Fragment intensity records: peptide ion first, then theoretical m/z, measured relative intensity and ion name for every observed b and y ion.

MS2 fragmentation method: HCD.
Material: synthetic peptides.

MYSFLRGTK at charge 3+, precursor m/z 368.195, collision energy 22
147.1128	3	y1
295.1111	4	b2
361.2214	7	y6^2
404.7374	68	y7^2
461.2831	2	y4
486.2691	100	y8^2
574.3671	6	y5
721.4355	6	y6
808.4676	6	y7

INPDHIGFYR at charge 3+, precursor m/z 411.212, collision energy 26
175.1190	6	y1
228.1343	21	b2
328.1818	2	y5^2
338.1823	6	y2
396.7112	60	y6^2
454.2247	19	y7^2
485.2507	8	y3
502.7511	100	y8^2
542.2722	87	y4
559.7725	28	y9^2
577.2729	3	b5
655.3562	36	y5
792.4152	21	y6
907.4421	9	y7

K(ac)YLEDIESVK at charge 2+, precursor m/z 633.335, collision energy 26
147.1128	6	y1
246.1812	2	y2
333.2133	9	y3
334.1761	40	b2
447.2602	17	b3
462.2558	6	y4
575.3399	8	y5
576.3028	4	b4
690.3668	13	y6
691.3297	5	b5
804.4138	2	b6
819.4094	35	y7
932.4935	100	y8
1095.5569	25	y9

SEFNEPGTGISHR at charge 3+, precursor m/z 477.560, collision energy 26
175.1190	7	y1
200.1086	2	y3^2
217.0819	77	b2
256.6506	2	y4^2
285.1613	7	y5^2
312.1779	5	y2
335.6852	5	y6^2
364.1503	6	b3
364.1959	3	y7^2
399.2099	34	y3
412.7223	100	y8^2
477.2436	12	y9^2
512.2939	7	y4
534.2651	21	y10^2
569.3154	31	y5
607.2358	9	b5
607.7993	83	y11^2
670.3631	10	y6
672.3206	2	y12^2
727.3846	16	y7
761.3101	2	b7
824.4373	91	y8
919.3792	2	b9
953.4799	8	y9
1067.5228	1	y10

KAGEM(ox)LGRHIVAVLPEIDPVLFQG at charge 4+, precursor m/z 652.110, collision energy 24
204.0979	17	y2
351.1663	15	y3
427.2362	6	b12^3
460.2590	13	b13^3
464.2504	4	y4
497.9537	15	b14^3
573.3188	6	b16^3
604.8320	4	b11^2
611.0135	2	b17^3
640.3506	15	b12^2
649.3558	34	b18^3
660.3715	15	y6
681.7067	43	b19^3
689.8848	68	b13^2
714.7295	19	b20^3
746.4269	100	b14^2
752.4242	6	b21^3
775.3985	9	y7
801.4470	4	b22^3
859.4745	34	b16^2
888.4825	2	y8
916.0165	11	b17^2
973.5300	40	b18^2
1071.5906	19	b20^2
1114.5779	11	y10
1128.1327	2	b21^2

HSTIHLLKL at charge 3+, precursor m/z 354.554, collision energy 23
132.1019	40	y1
225.0982	15	b2
260.1969	45	y2
288.6481	100	b5^2
312.2156	31	y5^2
326.1459	14	b3
345.1901	77	b6^2
368.7576	6	y6^2
373.2809	26	y3
401.7321	31	b7^2
419.2815	3	y7^2
439.2299	67	b4
462.7975	33	y8^2
465.7796	60	b8^2
486.3650	42	y4
576.2889	40	b5
623.4239	11	y5
689.3729	16	b6
802.4570	14	b7